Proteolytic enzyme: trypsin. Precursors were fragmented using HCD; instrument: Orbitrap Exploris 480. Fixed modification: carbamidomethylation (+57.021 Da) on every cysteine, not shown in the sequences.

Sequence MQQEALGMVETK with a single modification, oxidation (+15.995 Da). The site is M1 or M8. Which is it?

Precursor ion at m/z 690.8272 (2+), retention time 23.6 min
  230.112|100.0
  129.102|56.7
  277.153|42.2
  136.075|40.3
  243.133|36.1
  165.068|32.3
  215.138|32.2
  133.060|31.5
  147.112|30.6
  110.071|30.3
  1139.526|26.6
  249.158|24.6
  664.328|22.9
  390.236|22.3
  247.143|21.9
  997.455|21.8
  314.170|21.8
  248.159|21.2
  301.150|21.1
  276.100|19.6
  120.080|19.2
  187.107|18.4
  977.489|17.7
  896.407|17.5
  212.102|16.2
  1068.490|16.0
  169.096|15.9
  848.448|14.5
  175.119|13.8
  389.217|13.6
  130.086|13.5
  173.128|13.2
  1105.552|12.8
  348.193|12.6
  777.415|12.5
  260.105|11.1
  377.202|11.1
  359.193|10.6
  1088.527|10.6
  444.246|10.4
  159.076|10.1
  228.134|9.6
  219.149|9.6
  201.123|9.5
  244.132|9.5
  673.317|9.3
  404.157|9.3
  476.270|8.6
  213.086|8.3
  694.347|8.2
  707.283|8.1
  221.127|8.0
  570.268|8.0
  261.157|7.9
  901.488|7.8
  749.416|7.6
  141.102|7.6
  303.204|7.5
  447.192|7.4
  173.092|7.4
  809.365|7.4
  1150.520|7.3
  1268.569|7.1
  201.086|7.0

It is on M1, making the peptide M(ox)QQEALGMVETK. Putting the modification on M1 matches b2 at 276.100, y6 at 664.328 and y9 at 977.489; putting it on M8 does not.

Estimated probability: 99%
Assignments: y1-H2O 129.102, y1-NH3 130.086, y1 147.112, b2-CH4SO 212.102, y2 248.159, b2 276.100, internal-EAL 314.170, y3-H2O 359.193, y3 377.202, b3 404.157, y4 476.270, y6 664.328, y7 777.415, y8 848.448, y9 977.489, y10-NH3 1088.527, y10 1105.552